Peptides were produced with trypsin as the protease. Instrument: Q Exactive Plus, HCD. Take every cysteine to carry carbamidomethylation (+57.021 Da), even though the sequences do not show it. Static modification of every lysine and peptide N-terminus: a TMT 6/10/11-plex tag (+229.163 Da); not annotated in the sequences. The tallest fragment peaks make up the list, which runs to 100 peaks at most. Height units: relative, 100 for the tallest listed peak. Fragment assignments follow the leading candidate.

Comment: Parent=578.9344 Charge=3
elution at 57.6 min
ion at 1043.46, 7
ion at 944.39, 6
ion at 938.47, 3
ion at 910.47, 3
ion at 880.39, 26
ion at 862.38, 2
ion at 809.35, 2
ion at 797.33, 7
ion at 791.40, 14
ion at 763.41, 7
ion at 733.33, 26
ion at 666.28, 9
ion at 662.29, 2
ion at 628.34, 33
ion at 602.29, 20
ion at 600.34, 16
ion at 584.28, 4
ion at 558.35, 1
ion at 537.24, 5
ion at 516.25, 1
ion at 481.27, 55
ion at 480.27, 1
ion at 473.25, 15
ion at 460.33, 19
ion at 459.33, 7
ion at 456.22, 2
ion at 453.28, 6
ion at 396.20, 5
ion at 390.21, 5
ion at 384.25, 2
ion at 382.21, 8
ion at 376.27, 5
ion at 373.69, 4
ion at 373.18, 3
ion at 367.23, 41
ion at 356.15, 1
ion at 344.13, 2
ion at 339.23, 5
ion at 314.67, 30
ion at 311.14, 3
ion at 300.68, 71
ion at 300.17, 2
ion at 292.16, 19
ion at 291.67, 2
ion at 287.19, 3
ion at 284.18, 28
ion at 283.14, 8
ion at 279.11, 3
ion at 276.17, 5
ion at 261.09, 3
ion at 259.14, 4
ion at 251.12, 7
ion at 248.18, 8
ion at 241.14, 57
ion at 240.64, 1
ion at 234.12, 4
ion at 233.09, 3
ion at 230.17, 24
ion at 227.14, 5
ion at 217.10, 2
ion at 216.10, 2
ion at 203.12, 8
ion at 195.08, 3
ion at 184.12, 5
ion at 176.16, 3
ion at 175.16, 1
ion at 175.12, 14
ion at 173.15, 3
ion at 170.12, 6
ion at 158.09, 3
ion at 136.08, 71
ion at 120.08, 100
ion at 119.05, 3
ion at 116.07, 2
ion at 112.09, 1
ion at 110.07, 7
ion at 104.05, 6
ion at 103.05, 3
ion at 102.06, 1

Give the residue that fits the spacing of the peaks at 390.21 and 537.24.
Observed 147.03, residue mass 147.04, matched to methionine (M) with oxidation.

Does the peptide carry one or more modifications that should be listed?
Affirmative: oxidation on M8.

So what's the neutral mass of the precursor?
The expression (m/z − 1.00728) × 3 evaluates to 1733.781 Da.

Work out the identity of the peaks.
175.12 → y1 +R
276.17 → y2 +T
390.21 → y3 +N
537.24 → y4 +M(+15.99)
666.28 → y5 +E
797.33 → y6 +M
944.39 → y7 +F
367.23 → b1 +H
184.12 → b1(2+)
481.27 → b2 +N
241.14 → b2(2+)
628.34 → b3 +F
314.67 → b3(2+)
791.40 → b4 +Y
396.20 → b4(2+)
938.47 → b5 +F
158.09 → y1-NH3
259.14 → y2-NH3
373.18 → y3-NH3
473.25 → y4-CH4SO
602.29 → y5-CH4SO
733.33 → y6-CH4SO
880.39 → y7-CH4SO
1043.46 → y8-CH4SO
339.23 → a1
453.28 → a2
600.34 → a3
763.41 → a4
910.47 → a5
216.10 → NT internal
233.09 → ME-CO internal
251.12 → FM-CO internal
261.09 → ME internal
279.11 → FM internal
283.14 → FY-CO internal
311.14 → FY internal
102.06 → imm. E
104.05 → imm. M
110.07 → imm. H
112.09 → imm. R-NH3
120.08 → imm. F
136.08 → imm. Y
230.17 → whole tag

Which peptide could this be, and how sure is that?
HNFYFMEM(+15.99)NTR - 0.99